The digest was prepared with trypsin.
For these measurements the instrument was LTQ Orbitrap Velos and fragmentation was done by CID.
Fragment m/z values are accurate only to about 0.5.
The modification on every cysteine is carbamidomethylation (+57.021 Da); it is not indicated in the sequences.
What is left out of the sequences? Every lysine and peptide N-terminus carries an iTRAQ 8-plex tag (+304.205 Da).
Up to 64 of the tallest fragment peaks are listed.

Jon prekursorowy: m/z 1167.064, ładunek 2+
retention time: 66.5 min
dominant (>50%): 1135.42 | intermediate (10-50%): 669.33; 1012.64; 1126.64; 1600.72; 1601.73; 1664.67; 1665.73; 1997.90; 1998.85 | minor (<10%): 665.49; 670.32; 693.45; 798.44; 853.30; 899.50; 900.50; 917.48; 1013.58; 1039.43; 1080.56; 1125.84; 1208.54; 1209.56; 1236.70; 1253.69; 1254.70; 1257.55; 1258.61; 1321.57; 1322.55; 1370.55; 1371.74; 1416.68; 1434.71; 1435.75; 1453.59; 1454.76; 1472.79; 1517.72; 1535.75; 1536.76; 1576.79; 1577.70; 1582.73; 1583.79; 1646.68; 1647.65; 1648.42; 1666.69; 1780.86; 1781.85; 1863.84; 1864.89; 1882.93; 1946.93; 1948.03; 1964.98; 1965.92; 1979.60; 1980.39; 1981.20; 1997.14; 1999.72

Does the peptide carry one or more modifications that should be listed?
Yes, it carries oxidation on M2.

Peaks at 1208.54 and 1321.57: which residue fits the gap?
Peak-to-peak difference 113.03; matches leucine or isoleucine (L/I), residue mass 113.08.

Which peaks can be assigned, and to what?
y6 = 669.33, y7 +E = 798.44, y9 +LT = 1012.64, y10 +I = 1125.84, y11 +Q = 1253.69, y13 +CY = 1576.79, y15 +GF = 1780.86, b5 = 917.48, b6 +Y = 1080.56, b7 +Q = 1208.54, b8 +I = 1321.57, b9 +L = 1434.71, b10 +T = 1535.75, b11 +E = 1664.67, b14 +PNA = 1946.93, y11-NH3 = 1236.70, b10-H2O = 1517.72, b11-H2O = 1646.68, b11-NH3 = 1647.65, y8 or b5-H2O = 899.50, y6 isotope = 670.32, y9 isotope = 1013.58, b7 isotope = 1209.56, y11 isotope = 1254.70, b8 isotope = 1322.55, b9 isotope = 1435.75, b10 isotope = 1536.76, y13 isotope = 1577.70, b11 isotope = 1665.73, y15 isotope = 1781.85, b14 isotope = 1948.03

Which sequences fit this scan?
TM[Oxidation]GFCYQILTEPNADPR (0.99)

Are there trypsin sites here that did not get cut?
No.

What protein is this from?
Importin 7 (Predicted), isoform CRA_c (Ipo7, A6I801, Rattus norvegicus), residues 411 to 427; it is shared, with other genes numbering 1.

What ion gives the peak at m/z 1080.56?
The ion b6 accounts for m/z 1080.56: the first 6 residues (TMGFCY), charge 1+.